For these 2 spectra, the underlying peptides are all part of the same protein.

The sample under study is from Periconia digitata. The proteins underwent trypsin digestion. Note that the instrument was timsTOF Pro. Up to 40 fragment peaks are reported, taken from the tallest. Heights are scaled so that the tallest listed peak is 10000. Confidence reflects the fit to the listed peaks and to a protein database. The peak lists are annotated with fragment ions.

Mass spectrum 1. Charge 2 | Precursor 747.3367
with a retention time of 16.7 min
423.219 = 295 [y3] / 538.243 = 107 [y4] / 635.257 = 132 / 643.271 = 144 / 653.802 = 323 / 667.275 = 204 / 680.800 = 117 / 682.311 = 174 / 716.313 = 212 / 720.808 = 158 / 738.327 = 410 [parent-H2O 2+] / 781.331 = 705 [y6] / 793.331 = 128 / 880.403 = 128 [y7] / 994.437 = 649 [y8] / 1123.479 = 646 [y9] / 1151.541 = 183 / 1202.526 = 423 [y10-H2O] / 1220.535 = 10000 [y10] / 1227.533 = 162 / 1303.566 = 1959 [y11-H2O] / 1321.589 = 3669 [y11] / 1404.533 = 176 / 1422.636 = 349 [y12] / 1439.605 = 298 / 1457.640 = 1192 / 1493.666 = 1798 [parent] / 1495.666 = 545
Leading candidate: ATTPENVNEDFEK
Reliability: high

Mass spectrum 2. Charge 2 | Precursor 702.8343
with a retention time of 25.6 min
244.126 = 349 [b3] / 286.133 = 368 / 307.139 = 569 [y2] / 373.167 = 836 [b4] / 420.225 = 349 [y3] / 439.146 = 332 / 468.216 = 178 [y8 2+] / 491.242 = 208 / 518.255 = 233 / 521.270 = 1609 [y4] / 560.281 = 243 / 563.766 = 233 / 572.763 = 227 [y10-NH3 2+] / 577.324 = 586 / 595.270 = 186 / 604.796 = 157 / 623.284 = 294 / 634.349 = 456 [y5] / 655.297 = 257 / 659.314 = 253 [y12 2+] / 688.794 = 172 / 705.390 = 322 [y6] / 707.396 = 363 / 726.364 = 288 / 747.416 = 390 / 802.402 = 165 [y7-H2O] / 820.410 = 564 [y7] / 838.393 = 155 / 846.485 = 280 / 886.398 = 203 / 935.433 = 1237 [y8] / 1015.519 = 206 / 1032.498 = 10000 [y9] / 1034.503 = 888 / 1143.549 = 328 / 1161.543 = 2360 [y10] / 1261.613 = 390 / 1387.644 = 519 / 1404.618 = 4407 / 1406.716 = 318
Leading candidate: SGVEPDDALTLC[Carbamidomethyl]K
Reliability: high

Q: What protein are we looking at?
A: Pyridoxal phosphate homeostasis protein (PDIGIT_LOCUS13197, A0A9W4UQ45).

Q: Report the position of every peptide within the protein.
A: SGVEPDDALTLCK (178-190), ATTPENVNEDFEK (215-227).

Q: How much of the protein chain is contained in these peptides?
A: In residues: 26 of 285, or 9%.